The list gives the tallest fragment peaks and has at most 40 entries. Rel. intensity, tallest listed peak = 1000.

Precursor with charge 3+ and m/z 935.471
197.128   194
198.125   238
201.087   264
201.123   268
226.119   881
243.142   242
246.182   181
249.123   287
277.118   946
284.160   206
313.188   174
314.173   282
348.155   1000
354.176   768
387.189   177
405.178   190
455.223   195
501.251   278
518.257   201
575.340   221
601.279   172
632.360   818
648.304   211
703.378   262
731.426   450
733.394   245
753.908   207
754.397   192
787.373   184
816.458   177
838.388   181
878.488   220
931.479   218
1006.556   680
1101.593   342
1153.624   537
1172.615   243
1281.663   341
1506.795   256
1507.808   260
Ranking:
* FEALGFEAFGQTPQQFAGFVGSELVK [90%]
Modifications: none
Bond coverage: 11 of 25
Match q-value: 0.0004
From protein: Extra-cytoplasmic solute receptor (Bug) (bug, Q1LEV4)
Residues: 289-314
Taxon: Cupriavidus metallidurans
Order not fixed by the main ion series: F1-E2, L4-G5, F6-T12, P13-Q15, A17-G18, S22-L24, V25-K26
Annotated peaks: 348.16 -> b3+, 277.12 -> b2+, 226.12 -> internal-PQ, 632.36 -> y6+, 354.18 -> internal-PQQ, 1006.56 -> y10+, 1153.62 -> y11+, 731.43 -> y7+, 249.12 -> a2+, 314.17 -> internal-EAL, 201.09 -> internal-EA, 1507.81 -> y14+ M+1, 1506.80 -> y14+, 198.13 -> internal-PQ-CO, 575.34 -> y5+, 878.49 -> y8+, 753.91 -> y14++, 518.26 -> b5+, 455.22 -> internal-QTPQ, 405.18 -> internal-GFEA, 246.18 -> y2+, 387.19 -> internal-GSEL

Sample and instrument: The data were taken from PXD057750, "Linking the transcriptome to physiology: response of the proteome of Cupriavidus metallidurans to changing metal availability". Organism(s): Cupriavidus metallidurans CH34. Protein cleavage by trypsin. The instrument in this experiment was Orbitrap Exploris 480; ions were fragmented by HCD.